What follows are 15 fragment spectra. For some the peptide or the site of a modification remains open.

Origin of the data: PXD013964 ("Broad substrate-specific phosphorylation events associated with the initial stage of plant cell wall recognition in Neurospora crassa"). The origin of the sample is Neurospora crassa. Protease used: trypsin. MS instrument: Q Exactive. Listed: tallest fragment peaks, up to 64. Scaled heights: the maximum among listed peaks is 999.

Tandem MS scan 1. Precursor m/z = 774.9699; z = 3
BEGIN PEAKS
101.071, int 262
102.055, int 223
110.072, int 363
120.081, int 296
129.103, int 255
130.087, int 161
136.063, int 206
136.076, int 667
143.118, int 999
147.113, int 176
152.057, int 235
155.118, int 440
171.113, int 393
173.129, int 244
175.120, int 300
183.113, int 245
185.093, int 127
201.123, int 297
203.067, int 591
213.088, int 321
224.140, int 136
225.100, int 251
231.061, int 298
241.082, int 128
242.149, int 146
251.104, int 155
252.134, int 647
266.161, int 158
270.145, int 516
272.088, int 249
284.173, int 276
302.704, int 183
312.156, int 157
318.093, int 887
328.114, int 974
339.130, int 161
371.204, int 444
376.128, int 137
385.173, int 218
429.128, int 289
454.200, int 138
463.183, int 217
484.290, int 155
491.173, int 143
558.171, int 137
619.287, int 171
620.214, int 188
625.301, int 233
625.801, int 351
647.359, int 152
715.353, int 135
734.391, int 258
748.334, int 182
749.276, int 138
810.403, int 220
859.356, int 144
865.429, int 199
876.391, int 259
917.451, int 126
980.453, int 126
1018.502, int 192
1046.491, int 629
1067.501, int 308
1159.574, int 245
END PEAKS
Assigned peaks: b2 = 171.113, b8 = 917.451, b9 = 1046.491, b10 = 1159.574, y2-H3PO4 = 203.067, y3-H3PO4 = 318.093, a2 = 143.118, a9 = 1018.502, int PDD = 328.114, immonium Q = 101.071, immonium E = 102.055, immonium F = 120.081, immonium Y = 136.076
Top candidate: AVQEGRFEELPDDYEEDS(+79.97)D (prob. 90%)
Explained intensity: 36%
Organism: Neurospora crassa

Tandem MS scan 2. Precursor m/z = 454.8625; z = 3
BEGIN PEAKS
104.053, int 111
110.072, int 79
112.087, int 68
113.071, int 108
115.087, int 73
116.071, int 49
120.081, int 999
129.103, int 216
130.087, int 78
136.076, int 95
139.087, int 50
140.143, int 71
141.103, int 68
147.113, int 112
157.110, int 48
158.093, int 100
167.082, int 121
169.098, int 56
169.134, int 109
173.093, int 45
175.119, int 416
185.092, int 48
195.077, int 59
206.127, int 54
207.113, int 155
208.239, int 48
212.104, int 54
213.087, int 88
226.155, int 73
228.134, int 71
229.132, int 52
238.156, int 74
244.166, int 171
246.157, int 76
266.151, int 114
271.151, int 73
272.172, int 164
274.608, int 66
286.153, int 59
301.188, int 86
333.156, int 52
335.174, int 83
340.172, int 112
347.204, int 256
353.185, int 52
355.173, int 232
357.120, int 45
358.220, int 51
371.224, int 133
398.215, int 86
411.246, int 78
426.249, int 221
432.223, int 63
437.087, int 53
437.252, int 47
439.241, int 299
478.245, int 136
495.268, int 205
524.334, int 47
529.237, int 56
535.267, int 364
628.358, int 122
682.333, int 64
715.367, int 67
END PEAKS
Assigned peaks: y1 = 175.119, y2 = 246.157, y3 = 347.204, y4 = 478.245, y5 = 535.267, y6 = 682.333, y1-H2O = 157.110, y1-NH3 = 158.093, y2-NH3 = 229.132, y6-NH3 2+ = 333.156, b2-H2O = 213.087, immonium M = 104.053, immonium R-NH3 = 112.087, immonium F = 120.081
Top candidate: ETS(+79.97)PVSFGMTAR (prob. 70%) / ET(+79.97)SPVSFGMTAR (prob. 15%) / ETSPVS(+79.97)FGMTAR (prob. 10%)
The doubt is over which residue is modified.
Organism: Neurospora crassa

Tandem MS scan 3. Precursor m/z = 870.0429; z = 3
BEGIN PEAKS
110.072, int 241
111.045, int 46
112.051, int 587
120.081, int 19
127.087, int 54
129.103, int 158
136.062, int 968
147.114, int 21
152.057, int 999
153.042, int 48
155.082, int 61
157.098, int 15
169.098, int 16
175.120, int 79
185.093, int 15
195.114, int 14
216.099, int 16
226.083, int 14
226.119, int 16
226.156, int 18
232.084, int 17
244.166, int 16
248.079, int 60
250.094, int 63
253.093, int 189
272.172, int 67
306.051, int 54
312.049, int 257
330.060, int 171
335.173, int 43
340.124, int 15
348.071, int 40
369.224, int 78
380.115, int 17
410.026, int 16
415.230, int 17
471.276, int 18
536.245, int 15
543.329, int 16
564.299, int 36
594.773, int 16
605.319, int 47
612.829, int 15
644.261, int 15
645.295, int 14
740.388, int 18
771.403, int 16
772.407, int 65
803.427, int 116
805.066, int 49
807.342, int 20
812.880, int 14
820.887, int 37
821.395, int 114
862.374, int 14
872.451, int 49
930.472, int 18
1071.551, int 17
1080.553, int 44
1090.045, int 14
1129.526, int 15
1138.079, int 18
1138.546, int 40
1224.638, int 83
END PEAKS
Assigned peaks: y1 = 175.120, y11 2+ = 564.299, y12 = 1224.638, y12 2+ = 612.829, y15 2+ = 803.427, b2 = 253.093, b3 = 340.124, y21-H3PO4 2+ = 1129.526, b5-H3PO4 = 536.245, immonium H = 110.072
Top candidate: HDST(+79.97)IDSS(+79.97)PQRPPPAQVTSSQGR (prob. 30%) / HDSTIDS(+79.97)S(+79.97)PQRPPPAQVTSSQGR (prob. 25%) / HDST(+79.97)IDS(+79.97)SPQRPPPAQVTSSQGR (prob. 20%) / HDS(+79.97)TIDSS(+79.97)PQRPPPAQVTSSQGR (prob. 10%)
The doubt is over which residue is modified.
Organism: Neurospora crassa

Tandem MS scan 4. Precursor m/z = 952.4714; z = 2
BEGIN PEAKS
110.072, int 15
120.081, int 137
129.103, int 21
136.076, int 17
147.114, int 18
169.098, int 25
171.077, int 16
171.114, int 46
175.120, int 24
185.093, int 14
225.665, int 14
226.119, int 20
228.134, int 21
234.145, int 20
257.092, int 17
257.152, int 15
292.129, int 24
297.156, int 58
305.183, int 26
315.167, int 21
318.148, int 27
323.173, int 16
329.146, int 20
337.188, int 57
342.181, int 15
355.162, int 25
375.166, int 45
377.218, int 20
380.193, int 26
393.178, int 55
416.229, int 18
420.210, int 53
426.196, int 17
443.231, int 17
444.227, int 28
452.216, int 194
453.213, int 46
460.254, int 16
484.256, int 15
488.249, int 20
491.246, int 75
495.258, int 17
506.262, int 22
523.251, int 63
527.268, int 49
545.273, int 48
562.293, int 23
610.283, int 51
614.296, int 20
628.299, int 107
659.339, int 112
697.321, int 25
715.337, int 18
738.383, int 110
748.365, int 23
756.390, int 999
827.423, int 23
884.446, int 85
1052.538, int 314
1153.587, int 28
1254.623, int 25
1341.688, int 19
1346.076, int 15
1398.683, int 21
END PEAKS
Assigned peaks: y1 = 147.114, y2 = 234.145, y3 = 305.183, y4 = 420.210, y5 = 491.246, y7 = 659.339, y8 = 756.390, y9 = 827.423, y10 = 884.446, y12 = 1052.538, y13 = 1153.587, y14 = 1254.623, y16 = 1398.683, b4 = 393.178, b5 = 506.262, y1-H2O = 129.103, y8-H2O = 738.383, b2-H2O = 171.077, b3-H2O = 318.148, b4-H2O = 375.166, b5-H2O = 488.249, b6-H2O = 545.273, int PA = 169.098, int GL = 171.114, int PAG = 226.119, int GLG = 228.134, int SFG = 292.129, int PAGA = 297.156, int GLGS = 315.167, int GAPP = 323.173, int AADA = 329.146, int APPA = 337.188, int PAAD = 355.162, int PAADA = 426.196, int PPAAD = 452.216, int PPAADA = 523.251, immonium F = 120.081
Top candidate: TSFGLGSTTPAGAPPAADASK (prob. 99%)
Explained intensity: 81%
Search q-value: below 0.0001
Organism: Neurospora crassa

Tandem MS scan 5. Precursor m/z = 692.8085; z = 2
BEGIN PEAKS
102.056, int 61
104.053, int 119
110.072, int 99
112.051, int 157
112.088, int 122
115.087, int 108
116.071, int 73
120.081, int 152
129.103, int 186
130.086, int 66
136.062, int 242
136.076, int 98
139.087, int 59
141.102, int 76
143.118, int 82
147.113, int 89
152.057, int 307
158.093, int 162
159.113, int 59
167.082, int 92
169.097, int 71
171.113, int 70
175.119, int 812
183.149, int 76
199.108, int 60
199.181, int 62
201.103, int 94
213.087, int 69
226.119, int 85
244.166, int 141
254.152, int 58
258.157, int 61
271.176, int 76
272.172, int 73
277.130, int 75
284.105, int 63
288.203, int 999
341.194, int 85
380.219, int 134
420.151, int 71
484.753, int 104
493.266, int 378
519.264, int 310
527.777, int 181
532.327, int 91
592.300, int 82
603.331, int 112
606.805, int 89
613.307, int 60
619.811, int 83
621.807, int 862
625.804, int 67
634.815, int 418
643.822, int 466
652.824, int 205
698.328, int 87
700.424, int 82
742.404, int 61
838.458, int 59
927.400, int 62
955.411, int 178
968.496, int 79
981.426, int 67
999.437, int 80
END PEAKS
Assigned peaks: y1 = 175.119, y2 = 288.203, y4 = 603.331, y5 2+ = 380.219, y7 2+ = 493.266, y1-NH3 = 158.093, y2-NH3 = 271.176, y5-NH3 = 742.404, y7-NH3 = 968.496, y7-NH3 2+ = 484.753, y8-H3PO4 2+ = 527.777, b8-H3PO4 = 999.437, precursor-H3PO4 2+ = 643.822, int PERWE = 698.328, immonium E = 102.056, immonium M = 104.053, immonium R-NH3 = 112.088
Top candidate: MTS(+79.97)PERWEIR (prob. 98%)
Explained intensity: 41%
Organism: Neurospora crassa

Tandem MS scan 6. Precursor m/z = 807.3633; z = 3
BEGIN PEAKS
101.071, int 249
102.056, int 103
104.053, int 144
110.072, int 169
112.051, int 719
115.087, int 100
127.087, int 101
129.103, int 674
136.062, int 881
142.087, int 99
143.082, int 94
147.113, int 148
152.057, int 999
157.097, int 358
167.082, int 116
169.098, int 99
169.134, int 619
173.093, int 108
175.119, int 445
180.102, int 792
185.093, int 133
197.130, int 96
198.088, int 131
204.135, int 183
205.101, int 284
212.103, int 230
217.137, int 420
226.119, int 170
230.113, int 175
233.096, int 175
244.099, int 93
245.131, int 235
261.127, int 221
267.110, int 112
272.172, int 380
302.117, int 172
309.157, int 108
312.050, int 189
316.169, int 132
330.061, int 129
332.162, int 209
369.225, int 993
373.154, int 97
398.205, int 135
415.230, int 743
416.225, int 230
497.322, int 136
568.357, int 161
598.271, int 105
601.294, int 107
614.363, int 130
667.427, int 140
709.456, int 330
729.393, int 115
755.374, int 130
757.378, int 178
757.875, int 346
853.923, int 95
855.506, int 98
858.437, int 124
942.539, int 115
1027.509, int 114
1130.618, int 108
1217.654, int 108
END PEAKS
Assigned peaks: y1 = 175.119, y2 = 272.172, y3 = 369.225, y4 = 497.322, y5 = 568.357, y8 = 855.506, y9 = 942.539, y11 = 1130.618, y12 = 1217.654, y17 2+ = 853.923, b2 = 233.096, b3-H3PO4 = 302.117, b4-H3PO4 = 373.154, a2 = 205.101, immonium M = 104.053
Top candidate: TMS(+79.97)AGSVSSNNSSSTSSSLAKPPR (prob. 40%) / TMSAGS(+79.97)VSSNNSSSTSSSLAKPPR (prob. 35%) / TMSAGSVSSNNS(+79.97)SSTSSSLAKPPR (prob. 10%)
The doubt is over which residue is modified.
Organism: Neurospora crassa

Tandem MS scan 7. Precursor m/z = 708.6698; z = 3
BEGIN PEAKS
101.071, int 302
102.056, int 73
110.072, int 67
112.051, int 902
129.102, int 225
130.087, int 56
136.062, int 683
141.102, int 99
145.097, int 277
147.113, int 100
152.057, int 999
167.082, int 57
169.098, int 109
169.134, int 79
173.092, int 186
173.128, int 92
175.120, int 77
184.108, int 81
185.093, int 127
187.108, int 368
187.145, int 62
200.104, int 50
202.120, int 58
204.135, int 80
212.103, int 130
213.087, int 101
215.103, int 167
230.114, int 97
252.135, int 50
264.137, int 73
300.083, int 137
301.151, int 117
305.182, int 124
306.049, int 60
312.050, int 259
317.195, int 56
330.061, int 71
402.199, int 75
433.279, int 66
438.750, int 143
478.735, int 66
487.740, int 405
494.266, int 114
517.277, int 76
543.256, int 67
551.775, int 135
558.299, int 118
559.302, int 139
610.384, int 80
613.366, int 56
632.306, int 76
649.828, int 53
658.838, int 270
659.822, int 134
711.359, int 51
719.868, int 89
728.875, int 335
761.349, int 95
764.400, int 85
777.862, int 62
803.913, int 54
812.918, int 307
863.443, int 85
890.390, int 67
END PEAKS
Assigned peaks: y1 = 147.113, y2 = 204.135, y3 = 305.182, y4 = 433.279, y14 2+ = 777.862, b2 = 173.092, b3 = 301.151, b4 = 402.199, y1-H2O = 129.102, y1-NH3 = 130.087, y2-NH3 = 187.108, y14-H3PO4 2+ = 728.875, y15-H3PO4 2+ = 764.400, y16-H3PO4 2+ = 812.918, y17-H3PO4 2+ = 863.443, a2 = 145.097, immonium Q = 101.071, immonium E = 102.056
Top candidate: TAQTPAPVAESRAS(+79.97)EDKTGK (prob. 45%) / TAQTPAPVAES(+79.97)RASEDKTGK (prob. 45%)
The doubt is over which residue is modified.
Organism: Neurospora crassa

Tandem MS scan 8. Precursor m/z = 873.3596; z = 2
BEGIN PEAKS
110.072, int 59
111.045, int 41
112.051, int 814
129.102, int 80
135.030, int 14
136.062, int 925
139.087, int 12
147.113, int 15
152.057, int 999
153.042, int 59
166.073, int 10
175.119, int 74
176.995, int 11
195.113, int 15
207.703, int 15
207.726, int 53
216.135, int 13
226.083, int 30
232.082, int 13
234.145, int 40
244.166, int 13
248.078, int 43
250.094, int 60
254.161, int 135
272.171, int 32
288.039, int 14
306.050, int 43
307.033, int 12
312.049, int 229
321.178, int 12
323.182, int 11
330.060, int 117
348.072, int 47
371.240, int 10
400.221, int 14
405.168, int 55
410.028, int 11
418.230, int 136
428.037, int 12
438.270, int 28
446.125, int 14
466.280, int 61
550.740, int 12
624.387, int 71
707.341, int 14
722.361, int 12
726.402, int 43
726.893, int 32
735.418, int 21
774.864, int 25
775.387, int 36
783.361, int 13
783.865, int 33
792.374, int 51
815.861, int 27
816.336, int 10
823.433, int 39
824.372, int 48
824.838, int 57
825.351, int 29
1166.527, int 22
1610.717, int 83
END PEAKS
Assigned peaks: y1 = 147.113, y2 = 234.145, y3 = 321.178, y4 = 418.230, y7 = 707.341, b2 = 254.161, y1-H2O = 129.102, y2-H2O = 216.135, y4-H2O = 400.221, b3-H3PO4 = 323.182, precursor-H3PO4 2+ = 824.372, immonium H = 110.072
Top candidate: RPS(+79.97)M(+15.99)YGNHTGMPSSK (prob. 75%) / RPSM(+15.99)Y(+79.97)GNHTGMPSSK (prob. 10%)
The doubt is over which residue is modified.
Organism: Neurospora crassa

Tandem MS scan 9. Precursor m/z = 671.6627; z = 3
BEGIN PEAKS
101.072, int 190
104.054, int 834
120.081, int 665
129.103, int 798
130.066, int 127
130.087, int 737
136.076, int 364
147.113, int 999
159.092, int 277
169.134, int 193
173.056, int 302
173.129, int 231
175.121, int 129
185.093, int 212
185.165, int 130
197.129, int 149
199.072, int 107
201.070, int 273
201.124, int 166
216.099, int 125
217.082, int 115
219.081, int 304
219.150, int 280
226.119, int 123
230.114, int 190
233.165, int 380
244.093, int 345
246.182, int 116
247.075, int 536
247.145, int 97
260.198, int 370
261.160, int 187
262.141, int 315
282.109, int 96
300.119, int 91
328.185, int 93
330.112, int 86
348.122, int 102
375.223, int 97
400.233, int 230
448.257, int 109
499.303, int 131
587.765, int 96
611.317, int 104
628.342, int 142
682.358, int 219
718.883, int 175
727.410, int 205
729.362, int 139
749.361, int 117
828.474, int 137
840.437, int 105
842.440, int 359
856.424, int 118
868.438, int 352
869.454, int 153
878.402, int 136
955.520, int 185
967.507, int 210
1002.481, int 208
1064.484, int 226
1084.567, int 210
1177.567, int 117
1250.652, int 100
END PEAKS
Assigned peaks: y1 = 147.113, y2 = 260.198, y11 2+ = 718.883, b2 = 247.075, b3 = 348.122, y1-H2O = 129.103, y1-NH3 = 130.087, b3-H2O = 330.112, a2 = 219.081, immonium Q = 101.072, immonium M = 104.054, immonium F = 120.081, immonium W = 159.092
Top candidate: MDTTQWSQTRFEEIIK (prob. 90%)
Explained intensity: 40%
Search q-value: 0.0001
Organism: Neurospora crassa

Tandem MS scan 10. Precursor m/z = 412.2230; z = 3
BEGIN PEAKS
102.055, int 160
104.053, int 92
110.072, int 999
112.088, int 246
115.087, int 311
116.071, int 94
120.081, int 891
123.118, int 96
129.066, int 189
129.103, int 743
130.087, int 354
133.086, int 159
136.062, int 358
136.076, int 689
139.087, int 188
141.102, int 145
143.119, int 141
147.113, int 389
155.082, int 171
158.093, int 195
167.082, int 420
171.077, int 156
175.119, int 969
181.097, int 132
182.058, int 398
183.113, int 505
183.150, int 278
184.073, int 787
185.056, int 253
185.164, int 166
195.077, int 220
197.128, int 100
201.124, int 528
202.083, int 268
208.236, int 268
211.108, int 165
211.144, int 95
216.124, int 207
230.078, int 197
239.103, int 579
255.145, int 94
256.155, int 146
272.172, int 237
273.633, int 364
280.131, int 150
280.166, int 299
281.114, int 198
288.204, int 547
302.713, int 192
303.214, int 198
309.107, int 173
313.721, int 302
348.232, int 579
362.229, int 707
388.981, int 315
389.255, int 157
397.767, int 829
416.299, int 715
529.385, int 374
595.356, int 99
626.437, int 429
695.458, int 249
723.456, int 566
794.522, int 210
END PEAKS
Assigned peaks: y1 = 147.113, y2 = 303.214, y3 = 416.299, y4 = 529.385, y5 = 626.437, y5 2+ = 313.721, b2 = 230.078, y1-H2O = 129.103, y1-NH3 = 130.087, y6-H3PO4 = 695.458, y6-H3PO4 2+ = 348.232, y7-H3PO4 = 794.522, y7-H3PO4 2+ = 397.767, a2 = 202.083, immonium R-NH3 = 112.088
Top candidate: NDLVS(+79.97)PLLRK (prob. 99%)
Explained intensity: 28%
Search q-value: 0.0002
Organism: Neurospora crassa

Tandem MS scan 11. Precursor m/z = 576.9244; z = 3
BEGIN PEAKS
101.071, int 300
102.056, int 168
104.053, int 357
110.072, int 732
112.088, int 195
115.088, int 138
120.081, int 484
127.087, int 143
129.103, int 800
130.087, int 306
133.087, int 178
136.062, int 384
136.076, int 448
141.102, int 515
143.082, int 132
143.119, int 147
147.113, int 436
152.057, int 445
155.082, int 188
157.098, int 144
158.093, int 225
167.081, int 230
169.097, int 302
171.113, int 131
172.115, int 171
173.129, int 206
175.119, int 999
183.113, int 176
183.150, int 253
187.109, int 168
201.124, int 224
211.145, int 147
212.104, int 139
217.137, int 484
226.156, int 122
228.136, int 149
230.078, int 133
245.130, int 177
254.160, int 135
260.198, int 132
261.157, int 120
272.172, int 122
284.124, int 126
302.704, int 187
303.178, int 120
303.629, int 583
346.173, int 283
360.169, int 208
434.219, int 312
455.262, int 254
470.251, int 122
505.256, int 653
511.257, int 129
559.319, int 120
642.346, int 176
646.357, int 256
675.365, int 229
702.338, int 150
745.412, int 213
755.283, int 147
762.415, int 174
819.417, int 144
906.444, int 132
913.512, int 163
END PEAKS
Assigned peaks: y1 = 175.119, y2 = 303.178, y3 = 434.219, y4 = 505.256, y6 = 675.365, y8 = 819.417, y9 = 906.444, y1-NH3 = 158.093, b2-H3PO4 = 169.097, b3-H3PO4 = 284.124, b5-H3PO4 = 511.257, immonium Q = 101.071, immonium M = 104.053, immonium R-NH3 = 112.088
Top candidate: S(+79.97)VDNLDVSGSGLAMQR (prob. 70%) / SVDNLDVS(+79.97)GSGLAMQR (prob. 30%)
The doubt is over which residue is modified.
Organism: Neurospora crassa

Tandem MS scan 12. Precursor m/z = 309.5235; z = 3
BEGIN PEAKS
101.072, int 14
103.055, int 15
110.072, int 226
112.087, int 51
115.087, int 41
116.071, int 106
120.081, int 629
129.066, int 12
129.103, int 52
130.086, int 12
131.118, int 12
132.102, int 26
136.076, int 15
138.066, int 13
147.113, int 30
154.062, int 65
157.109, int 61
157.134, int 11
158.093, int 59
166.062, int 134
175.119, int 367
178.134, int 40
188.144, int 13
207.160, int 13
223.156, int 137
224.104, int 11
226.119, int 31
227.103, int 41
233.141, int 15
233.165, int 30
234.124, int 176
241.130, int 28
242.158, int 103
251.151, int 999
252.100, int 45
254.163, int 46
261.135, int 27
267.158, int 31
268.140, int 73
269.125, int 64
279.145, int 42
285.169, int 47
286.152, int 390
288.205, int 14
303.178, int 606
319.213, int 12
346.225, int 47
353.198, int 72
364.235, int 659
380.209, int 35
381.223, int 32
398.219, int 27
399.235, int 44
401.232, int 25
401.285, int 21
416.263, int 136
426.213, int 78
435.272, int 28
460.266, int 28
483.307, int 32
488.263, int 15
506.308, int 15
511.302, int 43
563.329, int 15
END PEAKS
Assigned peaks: y1 = 175.119, y2 = 303.178, y3 = 416.263, y4 = 563.329, b2 = 251.151, b3 = 364.235, b4 = 511.302, y1-H2O = 157.109, y1-NH3 = 158.093, y2-H2O = 285.169, y2-NH3 = 286.152, y3-NH3 = 399.235, b2-H2O = 233.141, b3-H2O = 346.225, a2 = 223.156, a4 = 483.307, int HIF = 398.219, immonium Q = 101.072, immonium H = 110.072, immonium R-NH3 = 112.087, immonium F = 120.081
Top candidate: LHIFLQR (prob. 99%)
Explained intensity: 73%
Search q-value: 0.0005
Organism: Neurospora crassa

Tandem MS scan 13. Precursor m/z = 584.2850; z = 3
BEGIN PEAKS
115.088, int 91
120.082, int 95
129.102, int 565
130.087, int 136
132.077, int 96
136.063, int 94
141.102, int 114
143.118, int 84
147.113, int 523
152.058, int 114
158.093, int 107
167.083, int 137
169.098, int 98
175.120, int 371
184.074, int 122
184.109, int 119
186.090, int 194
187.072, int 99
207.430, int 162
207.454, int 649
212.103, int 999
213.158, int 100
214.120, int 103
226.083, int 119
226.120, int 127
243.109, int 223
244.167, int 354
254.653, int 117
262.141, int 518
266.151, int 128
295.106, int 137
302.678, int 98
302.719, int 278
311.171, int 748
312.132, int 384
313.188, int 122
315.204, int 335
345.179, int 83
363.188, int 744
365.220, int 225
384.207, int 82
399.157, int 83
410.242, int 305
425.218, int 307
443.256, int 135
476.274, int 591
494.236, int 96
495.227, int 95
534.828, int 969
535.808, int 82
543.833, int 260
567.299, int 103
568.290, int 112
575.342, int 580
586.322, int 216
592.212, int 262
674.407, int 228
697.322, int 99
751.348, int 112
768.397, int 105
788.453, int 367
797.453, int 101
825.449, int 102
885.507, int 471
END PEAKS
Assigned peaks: y1 = 147.113, y2 = 262.141, y3 = 363.188, y4 = 476.274, y5 = 575.342, y6 = 674.407, y7 = 788.453, y8 = 885.507, y8 2+ = 443.256, b2 = 243.109, y1-H2O = 129.102, y1-NH3 = 130.087, y3-H2O = 345.179, b2-NH3 = 226.083, b3-H3PO4 = 312.132, b4-H3PO4 = 425.218, b5-H2O = 592.212, b7-H3PO4 = 697.322, int PNV = 311.171, int NVV = 313.188, int PNVV = 410.242
Top candidate: NQS(+79.97)LSANAPNVVLTDK (prob. 95%) / NQSLS(+79.97)ANAPNVVLTDK (prob. 5%)
The doubt is over which residue is modified.
Explained intensity: 48%
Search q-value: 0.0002
Organism: Neurospora crassa

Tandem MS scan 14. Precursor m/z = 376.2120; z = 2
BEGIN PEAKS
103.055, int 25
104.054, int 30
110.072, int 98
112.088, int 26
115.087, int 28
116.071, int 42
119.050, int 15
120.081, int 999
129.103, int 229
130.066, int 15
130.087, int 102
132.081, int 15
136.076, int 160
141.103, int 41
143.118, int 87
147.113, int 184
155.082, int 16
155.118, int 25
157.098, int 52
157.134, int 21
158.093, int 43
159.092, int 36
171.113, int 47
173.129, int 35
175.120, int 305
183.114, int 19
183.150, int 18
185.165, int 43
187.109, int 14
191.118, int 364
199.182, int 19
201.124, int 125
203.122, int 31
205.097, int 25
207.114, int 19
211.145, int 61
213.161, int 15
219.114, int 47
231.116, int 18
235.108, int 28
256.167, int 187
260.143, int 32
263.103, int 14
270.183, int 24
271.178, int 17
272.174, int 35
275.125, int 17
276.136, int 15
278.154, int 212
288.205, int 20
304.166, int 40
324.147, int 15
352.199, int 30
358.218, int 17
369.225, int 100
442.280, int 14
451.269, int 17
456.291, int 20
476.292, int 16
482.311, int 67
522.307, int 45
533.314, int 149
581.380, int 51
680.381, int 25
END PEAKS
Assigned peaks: y1 = 147.113, y2 = 278.154, y4 = 476.292, y5 = 533.314, y6 = 680.381, b2 = 219.114, b3 = 276.136, y1-H2O = 129.103, y1-NH3 = 130.087, y2-H2O = 260.143, a2 = 191.118, int GV = 157.098, int VM-CO = 203.122, int FG = 205.097, int VM = 231.116, int GVV = 256.167, int FGV = 304.166, immonium M = 104.054, immonium F = 120.081
Top candidate: AFGVVMK (prob. 98%)
Explained intensity: 59%
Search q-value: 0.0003
Organism: Neurospora crassa

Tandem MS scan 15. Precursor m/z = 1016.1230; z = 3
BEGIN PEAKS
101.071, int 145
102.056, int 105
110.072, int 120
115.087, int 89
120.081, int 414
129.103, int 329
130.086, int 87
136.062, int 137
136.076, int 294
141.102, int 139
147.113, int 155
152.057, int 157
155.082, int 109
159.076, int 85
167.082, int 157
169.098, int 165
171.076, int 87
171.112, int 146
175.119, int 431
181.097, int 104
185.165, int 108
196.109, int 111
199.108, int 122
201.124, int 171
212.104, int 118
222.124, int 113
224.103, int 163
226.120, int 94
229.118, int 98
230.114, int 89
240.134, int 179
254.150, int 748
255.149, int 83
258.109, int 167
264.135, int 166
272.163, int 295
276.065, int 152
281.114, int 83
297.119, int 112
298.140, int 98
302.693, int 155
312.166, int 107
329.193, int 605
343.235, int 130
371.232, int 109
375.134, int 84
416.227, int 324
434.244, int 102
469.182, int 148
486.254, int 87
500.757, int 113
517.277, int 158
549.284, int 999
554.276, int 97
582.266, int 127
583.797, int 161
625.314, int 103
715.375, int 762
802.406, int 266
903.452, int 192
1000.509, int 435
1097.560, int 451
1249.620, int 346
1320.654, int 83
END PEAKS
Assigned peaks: y1 = 175.119, y3 = 329.193, y4 = 416.227, y5 = 517.277, y7 = 715.375, y8 = 802.406, y9 = 903.452, y10 = 1000.509, y10 2+ = 500.757, y11 = 1097.560, y11 2+ = 549.284, b2 = 159.076, b3 = 272.163, b4 = 371.232, b5 = 486.254, y3-NH3 = 312.166, y12-H3PO4 2+ = 583.797, b3-H2O = 254.150, a4 = 343.235, int PG = 155.082, int PT-CO = 171.112, int PT-H2O = 181.097, int PT = 199.108, int SL = 201.124, int QE-CO = 230.114, int QE = 258.109, int DC(+57.02) = 276.065, int VDC(+57.02) = 375.134, immonium Q = 101.071, immonium E = 102.056, immonium Y = 136.076
Top candidate: ASLVDC(+57.02)IC(+57.02)TGYQELATS(+79.97)PPTSPTTSPGR (prob. 90%) / ASLVDC(+57.02)IC(+57.02)TGYQELAT(+79.97)SPPTSPTTSPGR (prob. 5%)
The doubt is over which residue is modified.
Explained intensity: 63%
Organism: Neurospora crassa